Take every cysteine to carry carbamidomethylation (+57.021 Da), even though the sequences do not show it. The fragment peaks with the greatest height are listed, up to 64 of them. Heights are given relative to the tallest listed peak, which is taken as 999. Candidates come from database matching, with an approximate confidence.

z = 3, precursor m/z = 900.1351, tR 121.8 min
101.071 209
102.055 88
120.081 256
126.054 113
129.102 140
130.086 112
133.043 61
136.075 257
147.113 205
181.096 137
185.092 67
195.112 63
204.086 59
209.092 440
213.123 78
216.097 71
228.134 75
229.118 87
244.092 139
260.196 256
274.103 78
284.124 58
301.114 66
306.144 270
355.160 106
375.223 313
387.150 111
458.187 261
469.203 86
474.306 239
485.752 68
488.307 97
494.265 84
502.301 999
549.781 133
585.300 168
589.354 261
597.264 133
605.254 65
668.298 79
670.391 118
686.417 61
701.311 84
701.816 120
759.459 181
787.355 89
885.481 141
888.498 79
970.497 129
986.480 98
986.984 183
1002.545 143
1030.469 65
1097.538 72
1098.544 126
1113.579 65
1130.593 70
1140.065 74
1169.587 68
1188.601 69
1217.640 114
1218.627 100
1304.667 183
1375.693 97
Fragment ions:
m/z 147.113: y1 +K
m/z 260.196: y2 +L
m/z 375.223: y3 +D
m/z 488.307: y4 +I
m/z 589.354: y5 +T
m/z 759.459: y7 +GL
m/z 888.498: y8 +E
m/z 1002.545: y9 +N
m/z 1130.593: y10 +Q
m/z 1217.640: y11 +S
m/z 1304.667: y12 +S
m/z 1375.693: y13 +A
m/z 129.102: y1-H2O
m/z 130.086: y1-NH3
m/z 1113.579: y10-NH3
m/z 209.092: b2-NH3
m/z 306.144: b3-NH3
m/z 101.071: a1
m/z 301.114: internal NEG
m/z 502.301: internal PPPPI
m/z 102.055: imm E
Sequence: QPPPPPIPANGQQASSQNEGLTIDLK picked at isotope +1, about even, 50%; QPPPPPIPAN(deam)GQQASSQNEGLTIDLK, less likely, 35%
Measured neutral mass: 2697.383 Da (M+1 peak)

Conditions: This one is from Homo sapiens. Recorded for this sample: method: strong cation exchange fractionation; extract: strong cation exchange peptide fraction; fraction: SCX fraction 2. Note that fragmentation was by HCD.